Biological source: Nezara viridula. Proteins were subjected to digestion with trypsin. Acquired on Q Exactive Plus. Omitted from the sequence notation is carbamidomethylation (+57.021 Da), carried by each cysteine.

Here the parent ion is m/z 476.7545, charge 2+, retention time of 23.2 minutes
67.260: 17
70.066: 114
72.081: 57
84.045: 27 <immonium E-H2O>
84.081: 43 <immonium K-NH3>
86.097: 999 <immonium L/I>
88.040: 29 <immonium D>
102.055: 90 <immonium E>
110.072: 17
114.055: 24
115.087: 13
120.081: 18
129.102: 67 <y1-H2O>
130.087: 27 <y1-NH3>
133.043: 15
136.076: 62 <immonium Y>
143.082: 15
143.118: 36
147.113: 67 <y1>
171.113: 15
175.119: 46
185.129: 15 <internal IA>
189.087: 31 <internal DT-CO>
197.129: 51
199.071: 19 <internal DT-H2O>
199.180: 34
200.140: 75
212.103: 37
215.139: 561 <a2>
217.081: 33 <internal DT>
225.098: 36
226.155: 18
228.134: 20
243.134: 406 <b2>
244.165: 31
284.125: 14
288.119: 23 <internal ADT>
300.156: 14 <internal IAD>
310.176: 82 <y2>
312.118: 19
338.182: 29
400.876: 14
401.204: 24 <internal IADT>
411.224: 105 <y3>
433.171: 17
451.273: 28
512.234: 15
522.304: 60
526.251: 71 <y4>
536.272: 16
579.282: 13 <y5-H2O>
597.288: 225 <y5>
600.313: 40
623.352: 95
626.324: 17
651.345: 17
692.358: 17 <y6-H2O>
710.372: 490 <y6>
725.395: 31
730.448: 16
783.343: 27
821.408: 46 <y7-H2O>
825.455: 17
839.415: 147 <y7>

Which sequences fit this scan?
LEIADTYK
Match probability: 99%

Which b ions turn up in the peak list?
b2.